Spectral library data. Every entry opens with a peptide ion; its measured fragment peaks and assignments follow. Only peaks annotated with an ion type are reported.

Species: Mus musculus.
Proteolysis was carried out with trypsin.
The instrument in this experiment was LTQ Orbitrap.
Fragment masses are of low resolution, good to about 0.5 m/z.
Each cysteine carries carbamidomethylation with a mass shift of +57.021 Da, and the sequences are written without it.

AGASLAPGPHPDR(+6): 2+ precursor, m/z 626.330
- 382.2;138 b5-H2O
- 391.1;47 y7^2+
- 393.2;93 y3
- 400.2;24 b5
- 453.2;125 b6-H2O
- 471.2;45 b6
- 526.8;49 y10^2+
- 562.4;23 y11^2+
- 607.3;91 b8-H2O
- 684.4;39 y6
- 781.4;1000 y7
- 782.6;34 y7 isotope
- 852.3;213 y8
- 853.3;17 y8 isotope
- 859.4;115 b10
- 965.5;29 y9
- 1071.4;34 b12
How sure: firm, 99%